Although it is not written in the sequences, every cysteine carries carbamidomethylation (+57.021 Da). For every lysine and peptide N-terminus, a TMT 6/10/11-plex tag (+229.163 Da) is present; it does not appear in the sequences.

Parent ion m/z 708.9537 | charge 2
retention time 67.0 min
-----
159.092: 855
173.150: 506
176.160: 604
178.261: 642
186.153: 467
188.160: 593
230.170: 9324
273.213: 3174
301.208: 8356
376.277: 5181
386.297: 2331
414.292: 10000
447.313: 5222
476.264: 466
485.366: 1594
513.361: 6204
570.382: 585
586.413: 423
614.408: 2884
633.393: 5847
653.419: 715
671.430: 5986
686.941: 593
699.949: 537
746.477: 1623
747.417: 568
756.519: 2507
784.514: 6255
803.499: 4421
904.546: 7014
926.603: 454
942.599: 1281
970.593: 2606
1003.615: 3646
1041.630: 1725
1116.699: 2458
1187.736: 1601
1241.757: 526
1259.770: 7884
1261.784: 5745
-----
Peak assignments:
* 159.092 = immonium W
* 230.170 = cleaved tag
* 273.213 = a1
* 301.208 = b1
* 376.277 = y1
* 386.297 = a2
* 414.292 = b2
* 447.313 = y2
* 485.366 = a3
* 513.361 = b3
* 586.413 = a4
* 614.408 = b4
* 633.393 = y3
* 653.419 = b5-H2O
* 671.430 = b5
* 699.949 = p-H2O++
* 746.477 = y4
* 756.519 = a6
* 784.514 = b6
* 803.499 = y5
* 904.546 = y6
* 942.599 = a7
* 970.593 = b7
* 1003.615 = y7
* 1041.630 = b8
* 1116.699 = y8
Call: ALVTGLWAK
Confidence in the match: 99%
Mods: only the fixed ones | Bonds covered: 8 of 8 | Protein: Beta major globin chain isoform X2 (Hbb, A0A3L7HXR2) | Species: Cricetulus griseus | Stretches of unproven order: none

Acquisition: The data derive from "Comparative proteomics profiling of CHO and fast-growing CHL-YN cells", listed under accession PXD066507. The sample analysed here came from Cricetulus griseus. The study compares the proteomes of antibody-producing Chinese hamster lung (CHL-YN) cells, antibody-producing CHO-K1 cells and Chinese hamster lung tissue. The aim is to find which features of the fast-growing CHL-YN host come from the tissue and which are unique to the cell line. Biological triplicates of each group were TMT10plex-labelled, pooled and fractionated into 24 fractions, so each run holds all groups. RIPA lysis, DTT/iodoacetamide, SP3 cleanup, on-bead trypsin digestion, TMT10plex labelling, pooling, basic reversed-phase fractionation into 24 fractions; nanoLC C18 90 min gradient, Orbitrap Fusion Lumos, data-dependent top-15 HCD MS2. The sample: tmt channels: CHO-K1-IgG cells, CHL-YN-IgG cells, lung tissue (triplicates); fraction: 23. The protease here was trypsin. Spectra from Orbitrap Fusion Lumos, fragmentation method HCD.